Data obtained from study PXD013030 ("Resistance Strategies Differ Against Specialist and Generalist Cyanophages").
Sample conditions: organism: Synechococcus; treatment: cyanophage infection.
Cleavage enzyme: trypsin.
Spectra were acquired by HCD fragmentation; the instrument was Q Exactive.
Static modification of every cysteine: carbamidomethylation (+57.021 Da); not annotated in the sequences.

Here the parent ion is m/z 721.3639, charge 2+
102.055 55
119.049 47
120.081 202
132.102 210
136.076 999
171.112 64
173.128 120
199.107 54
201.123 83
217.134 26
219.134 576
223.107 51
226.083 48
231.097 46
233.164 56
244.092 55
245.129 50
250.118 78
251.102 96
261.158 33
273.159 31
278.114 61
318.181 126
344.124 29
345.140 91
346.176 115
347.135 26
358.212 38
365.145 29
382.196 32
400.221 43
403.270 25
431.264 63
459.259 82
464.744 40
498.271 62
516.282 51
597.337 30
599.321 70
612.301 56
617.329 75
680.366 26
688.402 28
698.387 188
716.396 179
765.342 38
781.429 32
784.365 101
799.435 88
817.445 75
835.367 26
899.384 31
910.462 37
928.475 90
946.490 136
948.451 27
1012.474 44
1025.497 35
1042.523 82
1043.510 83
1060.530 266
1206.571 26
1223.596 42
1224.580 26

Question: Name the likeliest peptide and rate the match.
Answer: TPFLGTVTENYSL (prob. 99%)

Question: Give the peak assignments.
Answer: 132.102 y1; 219.134 y2; 382.196 y3; 199.107 b2; 346.176 b3; 459.259 b4; 516.282 b5; 617.329 b6; 716.396 b7; 817.445 b8; 946.490 b9; 1060.530 b10; 1223.596 b11; 201.123 y2-H2O; 498.271 b5-H2O; 599.321 b6-H2O; 698.387 b7-H2O; 799.435 b8-H2O; 928.475 b9-H2O; 1042.523 b10-H2O; 1043.510 b10-NH3; 1206.571 b11-NH3; 171.112 a2; 318.181 a3; 431.264 a4; 688.402 a7; 217.134 internal PF-CO; 223.107 internal YS-CO; 226.083 internal EN-H2O; 231.097 internal TE; 233.164 internal FL-CO; 244.092 internal EN; 245.129 internal PF; 250.118 internal NY-CO; 251.102 internal YS; 261.158 internal FL; 278.114 internal NY; 345.140 internal TEN; 347.135 internal NYS-H2O; 358.212 internal PFL; 365.145 internal NYS; 102.055 imm. E; 120.081 imm. F; 136.076 imm. Y